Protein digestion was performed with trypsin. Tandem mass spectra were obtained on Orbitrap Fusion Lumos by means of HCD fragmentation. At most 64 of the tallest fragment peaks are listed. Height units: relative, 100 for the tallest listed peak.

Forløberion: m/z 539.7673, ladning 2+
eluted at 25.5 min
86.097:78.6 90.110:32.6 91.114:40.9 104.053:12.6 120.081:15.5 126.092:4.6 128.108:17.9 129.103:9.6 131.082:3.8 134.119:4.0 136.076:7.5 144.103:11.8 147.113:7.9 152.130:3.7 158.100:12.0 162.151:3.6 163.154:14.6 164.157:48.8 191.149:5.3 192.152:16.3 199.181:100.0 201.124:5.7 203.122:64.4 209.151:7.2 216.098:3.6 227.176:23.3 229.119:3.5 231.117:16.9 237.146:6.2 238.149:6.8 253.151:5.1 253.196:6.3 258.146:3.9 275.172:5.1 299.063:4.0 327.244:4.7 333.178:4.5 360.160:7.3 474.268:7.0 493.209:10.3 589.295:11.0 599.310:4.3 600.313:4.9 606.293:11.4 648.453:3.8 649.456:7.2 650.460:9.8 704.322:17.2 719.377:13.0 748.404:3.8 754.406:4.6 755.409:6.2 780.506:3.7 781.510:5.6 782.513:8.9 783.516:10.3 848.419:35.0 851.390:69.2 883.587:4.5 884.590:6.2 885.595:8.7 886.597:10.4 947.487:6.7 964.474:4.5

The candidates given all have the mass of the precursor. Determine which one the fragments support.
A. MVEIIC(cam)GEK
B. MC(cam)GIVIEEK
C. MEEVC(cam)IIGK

A: MVEIIC(cam)GEK. Number of matched b and y ions: 9 for A, 2 for B and 2 for C.

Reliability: very high
Fragment ions:
* 86.097 = Imm-L/I
* 104.053 = Imm-M
* 129.103 = y1-H2O
* 147.113 = y1
* 203.122 = a2
* 231.117 = b2
* 258.146 = y2-H2O
* 333.178 = y3
* 360.160 = b3
* 493.209 = y4
* 606.293 = y5
* 719.377 = y6
* 848.419 = y7
* 947.487 = y8
Likely interfering peptide: LIFDDAQQK (2+), giving b2 227.176, y2 275.172, y4 474.268, y5 589.295, y6 704.322, y7 851.390, y8 964.474